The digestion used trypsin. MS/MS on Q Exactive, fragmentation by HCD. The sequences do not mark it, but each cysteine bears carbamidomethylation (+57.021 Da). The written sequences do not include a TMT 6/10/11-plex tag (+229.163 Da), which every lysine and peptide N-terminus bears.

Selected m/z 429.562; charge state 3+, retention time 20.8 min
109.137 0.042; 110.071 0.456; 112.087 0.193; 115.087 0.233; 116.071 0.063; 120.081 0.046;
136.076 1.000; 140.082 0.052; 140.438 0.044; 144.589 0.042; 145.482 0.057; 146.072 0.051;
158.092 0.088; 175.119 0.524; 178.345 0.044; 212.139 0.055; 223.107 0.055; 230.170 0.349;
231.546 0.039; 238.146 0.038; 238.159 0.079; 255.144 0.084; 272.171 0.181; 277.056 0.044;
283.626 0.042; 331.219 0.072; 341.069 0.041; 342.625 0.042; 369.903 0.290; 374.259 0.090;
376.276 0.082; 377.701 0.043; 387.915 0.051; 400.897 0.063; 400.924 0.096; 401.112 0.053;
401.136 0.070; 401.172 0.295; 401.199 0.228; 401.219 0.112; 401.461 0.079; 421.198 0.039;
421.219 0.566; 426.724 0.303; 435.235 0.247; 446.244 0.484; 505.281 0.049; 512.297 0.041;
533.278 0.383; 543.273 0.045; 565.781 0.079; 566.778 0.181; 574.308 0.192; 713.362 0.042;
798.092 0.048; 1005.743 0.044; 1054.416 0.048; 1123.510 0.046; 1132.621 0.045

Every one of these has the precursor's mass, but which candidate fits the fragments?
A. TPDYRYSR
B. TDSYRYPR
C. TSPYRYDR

B

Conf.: 99%
Explained peaks: 175.119 -> y1, 272.171 -> y2, 435.235 -> y3, 377.701 -> y5 2+, 421.219 -> y6 2+, 331.219 -> b1, 446.244 -> b2, 533.278 -> b3, 426.724 -> b5 2+, 158.092 -> y1-NH3, 255.144 -> y2-NH3, 574.308 -> y4-NH3, 505.281 -> a3, 112.087 -> immonium R-NH3, 136.076 -> immonium Y, 230.170 -> tag ion